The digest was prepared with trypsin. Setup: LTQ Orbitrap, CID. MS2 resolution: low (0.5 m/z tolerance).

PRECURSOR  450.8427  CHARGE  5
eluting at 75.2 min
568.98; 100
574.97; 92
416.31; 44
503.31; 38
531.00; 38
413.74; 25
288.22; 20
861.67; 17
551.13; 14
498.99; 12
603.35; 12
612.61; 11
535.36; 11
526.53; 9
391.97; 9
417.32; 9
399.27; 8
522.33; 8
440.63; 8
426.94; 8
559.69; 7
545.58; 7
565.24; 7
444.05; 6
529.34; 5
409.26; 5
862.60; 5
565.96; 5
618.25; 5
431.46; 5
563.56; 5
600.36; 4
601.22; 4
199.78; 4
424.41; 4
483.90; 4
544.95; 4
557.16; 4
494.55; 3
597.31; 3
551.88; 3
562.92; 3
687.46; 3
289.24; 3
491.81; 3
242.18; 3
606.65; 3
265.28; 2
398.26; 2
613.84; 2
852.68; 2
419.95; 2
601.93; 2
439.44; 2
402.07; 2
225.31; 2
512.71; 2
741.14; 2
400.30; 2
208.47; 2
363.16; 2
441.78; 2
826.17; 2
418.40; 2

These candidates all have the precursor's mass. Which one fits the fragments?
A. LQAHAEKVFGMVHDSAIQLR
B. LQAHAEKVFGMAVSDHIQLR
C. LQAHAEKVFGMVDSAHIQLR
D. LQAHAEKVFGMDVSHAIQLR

LQAHAEKVFGMVHDSAIQLR (A). How many b and y ions match? 24 for A, 19 for B, 18 for C and 21 for D.

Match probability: 0.99
Assigned peaks:
- b2, 242.18
- y2, 288.22
- y3, 416.31
- y3 M+1, 417.32
- b5-18, 503.31
- y4, 529.34
- b15^3, 551.13
- b16^3, 574.97
- y5, 600.36
- b17^3, 612.61
- b16^2, 861.67